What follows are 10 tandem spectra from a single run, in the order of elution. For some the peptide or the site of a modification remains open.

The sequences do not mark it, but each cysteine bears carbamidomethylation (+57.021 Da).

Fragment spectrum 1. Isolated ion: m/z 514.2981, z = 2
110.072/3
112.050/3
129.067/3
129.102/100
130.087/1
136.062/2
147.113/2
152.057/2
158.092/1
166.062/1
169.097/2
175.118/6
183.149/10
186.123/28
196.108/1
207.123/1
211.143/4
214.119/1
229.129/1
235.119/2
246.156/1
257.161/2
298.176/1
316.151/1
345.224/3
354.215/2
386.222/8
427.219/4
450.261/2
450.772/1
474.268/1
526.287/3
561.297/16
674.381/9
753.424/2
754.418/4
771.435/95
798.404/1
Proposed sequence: AGKPISEVAR
Estimated confidence: confident
Alternatives: n/a
Labelled peaks:
110.072/3 unknown
112.050/3 unknown
129.067/3 b(2)
129.102/100 unknown
130.087/1 unknown
136.062/2 unknown
147.113/2 unknown
152.057/2 unknown
158.092/1 y(1)-NH3
166.062/1 unknown
169.097/2 unknown
175.118/6 y(1)
183.149/10 int(PI-CO)
186.123/28 int(GK)
196.108/1 unknown
207.123/1 unknown
211.143/4 int(PI)
214.119/1 unknown
229.129/1 y(2)-NH3
235.119/2 unknown
246.156/1 y(2)
257.161/2 b(3)
298.176/1 int(PIS)
316.151/1 int(SEV)
345.224/3 y(3)
354.215/2 b(4)
386.222/8 y(7)(2+)
427.219/4 int(PISE)
450.261/2 y(8)(2+)
450.772/1 unknown
474.268/1 y(4)
526.287/3 int(PISEV)
561.297/16 y(5)
674.381/9 y(6)
753.424/2 y(7)-H2O
754.418/4 y(7)-NH3
771.435/95 y(7)
798.404/1 unknown

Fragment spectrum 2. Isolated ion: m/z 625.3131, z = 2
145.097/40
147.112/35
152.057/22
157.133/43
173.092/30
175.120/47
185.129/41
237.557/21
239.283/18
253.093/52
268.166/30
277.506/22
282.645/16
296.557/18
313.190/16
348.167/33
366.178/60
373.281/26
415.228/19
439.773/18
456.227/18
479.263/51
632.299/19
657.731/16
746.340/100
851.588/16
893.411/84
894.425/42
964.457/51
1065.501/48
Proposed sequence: LATAFNEQ[Deamidated]QAR
Estimated confidence: possible
Alternatives: LATAFNEQQ[Deamidated]AR [possible]; LATAFN[Deamidated]EQQAR [unlikely]
Localization is not certain.
Labelled peaks, assuming the first:
145.097/40 int(AT-CO)
147.112/35 unknown
152.057/22 unknown
157.133/43 a(2)
173.092/30 int(AT)
175.120/47 y(1)
185.129/41 b(2)
237.557/21 unknown
239.283/18 unknown
253.093/52 unknown
268.166/30 b(3)-H2O
277.506/22 unknown
282.645/16 unknown
296.557/18 unknown
313.190/16 unknown
348.167/33 unknown
366.178/60 unknown
373.281/26 unknown
415.228/19 unknown
439.773/18 unknown
456.227/18 unknown
479.263/51 unknown
632.299/19 y(5)
657.731/16 unknown
746.340/100 y(6)
851.588/16 unknown
893.411/84 y(7)
894.425/42 unknown
964.457/51 y(8)
1065.501/48 y(9)

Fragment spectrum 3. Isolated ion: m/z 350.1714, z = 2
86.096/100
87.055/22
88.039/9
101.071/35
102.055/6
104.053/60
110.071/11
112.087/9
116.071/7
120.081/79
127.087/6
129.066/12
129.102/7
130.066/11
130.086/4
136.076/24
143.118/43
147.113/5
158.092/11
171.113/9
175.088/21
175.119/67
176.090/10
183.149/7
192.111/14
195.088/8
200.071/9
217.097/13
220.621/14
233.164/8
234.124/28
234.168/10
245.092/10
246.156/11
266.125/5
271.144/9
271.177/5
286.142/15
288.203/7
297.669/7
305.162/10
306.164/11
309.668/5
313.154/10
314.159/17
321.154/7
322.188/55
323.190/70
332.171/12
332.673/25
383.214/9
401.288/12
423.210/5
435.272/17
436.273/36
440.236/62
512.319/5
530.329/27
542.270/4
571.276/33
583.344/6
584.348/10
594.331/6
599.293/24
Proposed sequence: GAMGHAR
Estimated confidence: confident
Alternatives: n/a
Labelled peaks:
86.096/100 unknown
87.055/22 unknown
88.039/9 unknown
101.071/35 a(2)
102.055/6 unknown
104.053/60 M immonium
110.071/11 H immonium
112.087/9 R-NH3 immonium
116.071/7 unknown
120.081/79 unknown
127.087/6 unknown
129.066/12 b(2)
129.102/7 unknown
130.066/11 unknown
130.086/4 unknown
136.076/24 unknown
143.118/43 unknown
147.113/5 unknown
158.092/11 y(1)-NH3
171.113/9 unknown
175.088/21 unknown
175.119/67 y(1)
176.090/10 unknown
183.149/7 unknown
192.111/14 unknown
195.088/8 unknown
200.071/9 unknown
217.097/13 unknown
220.621/14 y(4)(2+)
233.164/8 unknown
234.124/28 unknown
234.168/10 unknown
245.092/10 unknown
246.156/11 y(2)
266.125/5 int(GHA)
271.144/9 unknown
271.177/5 unknown
286.142/15 y(5)(2+)
288.203/7 unknown
297.669/7 unknown
305.162/10 unknown
306.164/11 unknown
309.668/5 unknown
313.154/10 unknown
314.159/17 unknown
321.154/7 unknown
322.188/55 unknown
323.190/70 unknown
332.171/12 unknown
332.673/25 unknown
383.214/9 y(3)
401.288/12 unknown
423.210/5 y(4)-NH3
435.272/17 unknown
436.273/36 unknown
440.236/62 y(4)
512.319/5 unknown
530.329/27 unknown
542.270/4 unknown
571.276/33 y(5)
583.344/6 unknown
584.348/10 unknown
594.331/6 unknown
599.293/24 unknown

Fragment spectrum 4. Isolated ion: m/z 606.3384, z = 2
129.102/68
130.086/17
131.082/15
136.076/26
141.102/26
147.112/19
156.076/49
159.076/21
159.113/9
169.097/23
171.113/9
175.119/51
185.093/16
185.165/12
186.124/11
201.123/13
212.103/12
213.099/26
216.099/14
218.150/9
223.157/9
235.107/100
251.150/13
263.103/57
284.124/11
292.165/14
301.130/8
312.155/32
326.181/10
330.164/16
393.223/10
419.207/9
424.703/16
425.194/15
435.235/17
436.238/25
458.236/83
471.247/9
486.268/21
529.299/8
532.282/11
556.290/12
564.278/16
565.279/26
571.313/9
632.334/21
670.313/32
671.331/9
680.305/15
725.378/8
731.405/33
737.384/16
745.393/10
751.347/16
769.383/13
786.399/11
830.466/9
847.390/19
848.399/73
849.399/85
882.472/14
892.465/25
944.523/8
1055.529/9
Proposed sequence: IGPNVVIESGAR
Estimated confidence: likely
Alternatives: n/a
Labelled peaks:
129.102/68 unknown
130.086/17 unknown
131.082/15 unknown
136.076/26 unknown
141.102/26 unknown
147.112/19 unknown
156.076/49 unknown
159.076/21 unknown
159.113/9 unknown
169.097/23 unknown
171.113/9 b(2)
175.119/51 y(1)
185.093/16 unknown
185.165/12 unknown
186.124/11 unknown
201.123/13 unknown
212.103/12 unknown
213.099/26 unknown
216.099/14 unknown
218.150/9 unknown
223.157/9 unknown
235.107/100 unknown
251.150/13 unknown
263.103/57 unknown
284.124/11 unknown
292.165/14 unknown
301.130/8 unknown
312.155/32 unknown
326.181/10 unknown
330.164/16 unknown
393.223/10 unknown
419.207/9 unknown
424.703/16 unknown
425.194/15 unknown
435.235/17 unknown
436.238/25 unknown
458.236/83 unknown
471.247/9 unknown
486.268/21 unknown
529.299/8 unknown
532.282/11 unknown
556.290/12 unknown
564.278/16 unknown
565.279/26 unknown
571.313/9 unknown
632.334/21 y(6)
670.313/32 unknown
671.331/9 unknown
680.305/15 unknown
725.378/8 unknown
731.405/33 y(7)
737.384/16 unknown
745.393/10 unknown
751.347/16 unknown
769.383/13 unknown
786.399/11 unknown
830.466/9 y(8)
847.390/19 unknown
848.399/73 unknown
849.399/85 unknown
882.472/14 unknown
892.465/25 b(9)-NH3
944.523/8 y(9)
1055.529/9 unknown

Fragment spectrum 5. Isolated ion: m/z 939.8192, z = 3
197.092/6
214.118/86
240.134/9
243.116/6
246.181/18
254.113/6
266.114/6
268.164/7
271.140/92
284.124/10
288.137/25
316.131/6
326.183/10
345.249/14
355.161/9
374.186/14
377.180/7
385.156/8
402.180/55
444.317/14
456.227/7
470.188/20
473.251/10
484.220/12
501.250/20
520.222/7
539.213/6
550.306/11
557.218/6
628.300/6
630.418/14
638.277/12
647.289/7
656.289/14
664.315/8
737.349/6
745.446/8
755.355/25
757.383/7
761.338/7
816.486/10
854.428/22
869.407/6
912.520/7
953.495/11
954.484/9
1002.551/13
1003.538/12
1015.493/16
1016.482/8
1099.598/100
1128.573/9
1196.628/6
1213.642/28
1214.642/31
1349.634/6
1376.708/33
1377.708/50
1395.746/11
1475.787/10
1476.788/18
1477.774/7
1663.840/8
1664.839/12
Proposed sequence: EEKPAAPAASASAPAAPAVIGSNPAVEWR selected as M+2
Estimated confidence: possible
Alternatives: n/a
Labelled peaks:
197.092/6 unknown
214.118/86 unknown
240.134/9 unknown
243.116/6 unknown
246.181/18 unknown
254.113/6 unknown
266.114/6 unknown
268.164/7 unknown
271.140/92 unknown
284.124/10 unknown
288.137/25 unknown
316.131/6 unknown
326.183/10 unknown
345.249/14 unknown
355.161/9 unknown
374.186/14 unknown
377.180/7 unknown
385.156/8 unknown
402.180/55 unknown
444.317/14 unknown
456.227/7 unknown
470.188/20 unknown
473.251/10 unknown
484.220/12 unknown
501.250/20 unknown
520.222/7 unknown
539.213/6 unknown
550.306/11 unknown
557.218/6 unknown
628.300/6 unknown
630.418/14 unknown
638.277/12 unknown
647.289/7 unknown
656.289/14 unknown
664.315/8 unknown
737.349/6 unknown
745.446/8 unknown
755.355/25 unknown
757.383/7 unknown
761.338/7 unknown
816.486/10 unknown
854.428/22 y(7)-NH3
869.407/6 unknown
912.520/7 unknown
953.495/11 unknown
954.484/9 unknown
1002.551/13 unknown
1003.538/12 unknown
1015.493/16 y(9)
1016.482/8 unknown
1099.598/100 unknown
1128.573/9 y(10)
1196.628/6 unknown
1213.642/28 unknown
1214.642/31 unknown
1349.634/6 unknown
1376.708/33 unknown
1377.708/50 y(13)-H2O
1395.746/11 y(13)
1475.787/10 unknown
1476.788/18 unknown
1477.774/7 unknown
1663.840/8 unknown
1664.839/12 unknown

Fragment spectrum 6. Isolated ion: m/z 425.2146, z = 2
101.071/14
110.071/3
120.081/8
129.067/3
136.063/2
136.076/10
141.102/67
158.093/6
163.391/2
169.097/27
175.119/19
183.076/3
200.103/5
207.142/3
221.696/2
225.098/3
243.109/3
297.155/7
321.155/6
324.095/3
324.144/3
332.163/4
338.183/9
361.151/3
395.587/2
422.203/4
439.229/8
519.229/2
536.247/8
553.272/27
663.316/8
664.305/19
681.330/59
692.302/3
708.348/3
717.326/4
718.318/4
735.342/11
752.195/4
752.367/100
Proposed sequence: PAQNTYR
Estimated confidence: confident
Alternatives: n/a
Labelled peaks:
101.071/14 Q immonium
110.071/3 unknown
120.081/8 unknown
129.067/3 unknown
136.063/2 unknown
136.076/10 Y immonium
141.102/67 a(2)
158.093/6 y(1)-NH3
163.391/2 unknown
169.097/27 b(2)
175.119/19 y(1)
183.076/3 unknown
200.103/5 int(AQ)
207.142/3 unknown
221.696/2 unknown
225.098/3 unknown
243.109/3 int(QN)
297.155/7 b(3)
321.155/6 y(2)-NH3
324.095/3 unknown
324.144/3 unknown
332.163/4 y(5)-H2O(2+)
338.183/9 y(2)
361.151/3 unknown
395.587/2 unknown
422.203/4 y(3)-NH3
439.229/8 y(3)
519.229/2 unknown
536.247/8 y(4)-NH3
553.272/27 y(4)
663.316/8 y(5)-H2O
664.305/19 y(5)-NH3
681.330/59 y(5)
692.302/3 unknown
708.348/3 unknown
717.326/4 unknown
718.318/4 unknown
735.342/11 y(6)-NH3
752.195/4 unknown
752.367/100 y(6)

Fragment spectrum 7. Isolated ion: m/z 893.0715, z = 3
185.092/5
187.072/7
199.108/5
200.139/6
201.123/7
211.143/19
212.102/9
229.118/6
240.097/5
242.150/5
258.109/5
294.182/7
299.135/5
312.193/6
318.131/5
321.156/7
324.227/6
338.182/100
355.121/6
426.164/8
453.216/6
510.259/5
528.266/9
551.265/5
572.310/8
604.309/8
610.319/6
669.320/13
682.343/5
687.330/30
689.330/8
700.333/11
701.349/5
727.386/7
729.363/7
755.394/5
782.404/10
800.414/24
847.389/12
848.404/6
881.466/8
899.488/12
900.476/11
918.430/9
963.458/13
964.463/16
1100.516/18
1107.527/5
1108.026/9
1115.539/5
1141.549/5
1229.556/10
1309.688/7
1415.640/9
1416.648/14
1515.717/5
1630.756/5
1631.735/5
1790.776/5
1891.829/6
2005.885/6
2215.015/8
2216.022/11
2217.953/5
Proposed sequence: VPDAQVMGDLDACVTWAGAN[Deamidated]GGDLSR selected as M+1
Estimated confidence: possible
Alternatives: n/a
Labelled peaks:
185.092/5 unknown
187.072/7 unknown
199.108/5 unknown
200.139/6 unknown
201.123/7 unknown
211.143/19 unknown
212.102/9 unknown
229.118/6 unknown
240.097/5 unknown
242.150/5 unknown
258.109/5 unknown
294.182/7 unknown
299.135/5 unknown
312.193/6 unknown
318.131/5 unknown
321.156/7 unknown
324.227/6 unknown
338.182/100 unknown
355.121/6 unknown
426.164/8 unknown
453.216/6 unknown
510.259/5 unknown
528.266/9 unknown
551.265/5 unknown
572.310/8 unknown
604.309/8 y(6)
610.319/6 b(6)
669.320/13 unknown
682.343/5 unknown
687.330/30 unknown
689.330/8 unknown
700.333/11 unknown
701.349/5 unknown
727.386/7 unknown
729.363/7 unknown
755.394/5 unknown
782.404/10 unknown
800.414/24 unknown
847.389/12 y(9)
848.404/6 unknown
881.466/8 unknown
899.488/12 unknown
900.476/11 unknown
918.430/9 y(10)
963.458/13 unknown
964.463/16 unknown
1100.516/18 unknown
1107.527/5 unknown
1108.026/9 unknown
1115.539/5 unknown
1141.549/5 unknown
1229.556/10 unknown
1309.688/7 unknown
1415.640/9 unknown
1416.648/14 unknown
1515.717/5 unknown
1630.756/5 unknown
1631.735/5 unknown
1790.776/5 unknown
1891.829/6 unknown
2005.885/6 unknown
2215.015/8 unknown
2216.022/11 unknown
2217.953/5 unknown

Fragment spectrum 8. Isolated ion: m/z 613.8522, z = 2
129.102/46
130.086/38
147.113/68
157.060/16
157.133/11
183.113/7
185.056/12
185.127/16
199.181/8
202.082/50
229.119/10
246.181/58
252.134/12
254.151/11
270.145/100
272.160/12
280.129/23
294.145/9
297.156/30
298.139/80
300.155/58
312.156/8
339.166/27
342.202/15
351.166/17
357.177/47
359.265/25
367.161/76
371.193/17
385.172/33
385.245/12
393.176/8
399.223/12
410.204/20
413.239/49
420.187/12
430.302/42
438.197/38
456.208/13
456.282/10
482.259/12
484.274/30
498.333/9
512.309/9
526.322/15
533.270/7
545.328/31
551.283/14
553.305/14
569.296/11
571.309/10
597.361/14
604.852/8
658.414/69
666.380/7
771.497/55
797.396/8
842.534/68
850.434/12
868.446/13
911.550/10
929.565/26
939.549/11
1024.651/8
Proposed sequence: SN[Ammonia-loss]LSALLDALVK
Estimated confidence: unlikely
Alternatives: n/a
Labelled peaks:
129.102/46 y(1)-H2O
130.086/38 y(1)-NH3
147.113/68 y(1)
157.060/16 a(2)
157.133/11 int(AL-CO)
183.113/7 unknown
185.056/12 b(2)
185.127/16 int(AL)
199.181/8 unknown
202.082/50 unknown
229.119/10 int(LD)
246.181/58 y(2)
252.134/12 unknown
254.151/11 int(LSA-H2O)
270.145/100 a(3)
272.160/12 int(LSA)
280.129/23 b(3)-H2O
294.145/9 unknown
297.156/30 unknown
298.139/80 b(3)
300.155/58 int(LDA)
312.156/8 unknown
339.166/27 unknown
342.202/15 int(LLD)
351.166/17 unknown
357.177/47 a(4)
359.265/25 y(3)
367.161/76 b(4)-H2O
371.193/17 unknown
385.172/33 b(4)
385.245/12 int(LSAL)
393.176/8 unknown
399.223/12 int(DALV)
410.204/20 unknown
413.239/49 int(ALLD)
420.187/12 unknown
430.302/42 y(4)
438.197/38 b(5)-H2O
456.208/13 b(5)
456.282/10 y(9)-H2O(2+)
482.259/12 unknown
484.274/30 unknown
498.333/9 unknown
512.309/9 unknown
526.322/15 unknown
533.270/7 unknown
545.328/31 y(5)
551.283/14 b(6)-H2O
553.305/14 unknown
569.296/11 b(6)
571.309/10 unknown
597.361/14 unknown
604.852/8 prec-H2O(2+)
658.414/69 y(6)
666.380/7 unknown
771.497/55 y(7)
797.396/8 b(8)
842.534/68 y(8)
850.434/12 b(9)-H2O
868.446/13 b(9)
911.550/10 y(9)-H2O
929.565/26 y(9)
939.549/11 unknown
1024.651/8 unknown

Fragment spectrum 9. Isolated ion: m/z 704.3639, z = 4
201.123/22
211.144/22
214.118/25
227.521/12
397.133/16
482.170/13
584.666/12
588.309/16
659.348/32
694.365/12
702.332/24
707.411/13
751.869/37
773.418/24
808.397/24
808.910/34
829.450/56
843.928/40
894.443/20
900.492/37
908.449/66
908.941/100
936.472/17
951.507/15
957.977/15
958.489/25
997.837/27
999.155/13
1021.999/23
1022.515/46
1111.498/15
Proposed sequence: TRGEEVSRPFEDVLAEVAGLAEQGVR
Estimated confidence: probable
Alternatives: n/a
Labelled peaks:
201.123/22 unknown
211.144/22 unknown
214.118/25 unknown
227.521/12 unknown
397.133/16 unknown
482.170/13 unknown
584.666/12 unknown
588.309/16 y(5)
659.348/32 y(6)
694.365/12 unknown
702.332/24 b(12)(2+)
707.411/13 unknown
751.869/37 b(13)(2+)
773.418/24 unknown
808.397/24 b(14)(2+)
808.910/34 unknown
829.450/56 y(8)
843.928/40 b(15)(2+)
894.443/20 unknown
900.492/37 y(9)
908.449/66 b(16)(2+)
908.941/100 unknown
936.472/17 unknown
951.507/15 unknown
957.977/15 b(17)(2+)
958.489/25 unknown
997.837/27 unknown
999.155/13 unknown
1021.999/23 b(19)(2+)
1022.515/46 unknown
1111.498/15 unknown

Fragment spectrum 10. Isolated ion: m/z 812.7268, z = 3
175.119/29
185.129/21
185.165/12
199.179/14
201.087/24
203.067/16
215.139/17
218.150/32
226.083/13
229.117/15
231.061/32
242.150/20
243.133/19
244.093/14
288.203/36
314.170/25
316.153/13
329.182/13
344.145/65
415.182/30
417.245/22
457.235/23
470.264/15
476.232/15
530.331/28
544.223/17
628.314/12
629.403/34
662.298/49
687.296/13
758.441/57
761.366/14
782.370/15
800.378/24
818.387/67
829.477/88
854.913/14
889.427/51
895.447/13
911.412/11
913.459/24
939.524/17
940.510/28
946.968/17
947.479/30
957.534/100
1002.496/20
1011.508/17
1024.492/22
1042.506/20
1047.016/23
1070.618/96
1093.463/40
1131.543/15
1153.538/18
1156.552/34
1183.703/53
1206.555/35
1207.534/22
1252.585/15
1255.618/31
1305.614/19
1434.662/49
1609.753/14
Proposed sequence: DDLAELAVDELVELAGVGEEEAK and a sodium ion in place of a proton (+21.982 Da), position not fixed by the fragments
Estimated confidence: probable
Alternatives: n/a
Labelled peaks:
175.119/29 unknown
185.129/21 unknown
185.165/12 unknown
199.179/14 unknown
201.087/24 unknown
203.067/16 a(2)
215.139/17 unknown
218.150/32 y(2)
226.083/13 unknown
229.117/15 unknown
231.061/32 b(2)
242.150/20 int(LAG)
243.133/19 unknown
244.093/14 unknown
288.203/36 unknown
314.170/25 int(LAE)
316.153/13 a(3)
329.182/13 y(3)-H2O
344.145/65 b(3)
415.182/30 b(4)
417.245/22 unknown
457.235/23 unknown
470.264/15 unknown
476.232/15 y(4)
530.331/28 unknown
544.223/17 b(5)
628.314/12 unknown
629.403/34 unknown
662.298/49 y(6)
687.296/13 unknown
758.441/57 unknown
761.366/14 y(7)
782.370/15 unknown
800.378/24 y(8)-H2O
818.387/67 y(8)
829.477/88 unknown
854.913/14 y(16)(2+)
889.427/51 y(9)
895.447/13 unknown
911.412/11 unknown
913.459/24 unknown
939.524/17 unknown
940.510/28 unknown
946.968/17 y(18)(2+)
947.479/30 unknown
957.534/100 unknown
1002.496/20 y(10)
1011.508/17 y(19)(2+)
1024.492/22 unknown
1042.506/20 unknown
1047.016/23 y(20)(2+)
1070.618/96 unknown
1093.463/40 b(10)
1131.543/15 y(11)
1153.538/18 unknown
1156.552/34 unknown
1183.703/53 unknown
1206.555/35 b(11)
1207.534/22 unknown
1252.585/15 unknown
1255.618/31 unknown
1305.614/19 b(12)
1434.662/49 b(13)
1609.753/14 y(15)

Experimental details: Sample from Cupriavidus metallidurans CH34. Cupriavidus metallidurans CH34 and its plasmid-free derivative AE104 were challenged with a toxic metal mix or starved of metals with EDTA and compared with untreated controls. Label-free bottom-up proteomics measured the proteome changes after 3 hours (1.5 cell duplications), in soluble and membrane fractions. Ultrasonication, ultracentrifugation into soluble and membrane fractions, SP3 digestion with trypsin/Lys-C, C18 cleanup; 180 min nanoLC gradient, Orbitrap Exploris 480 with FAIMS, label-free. Experimental condition: medium: Tris-buffered mineral salt medium with sodium gluconate. Protein cleavage by trypsin. Mass spectrometer: Orbitrap Exploris 480. Fragmentation method: HCD.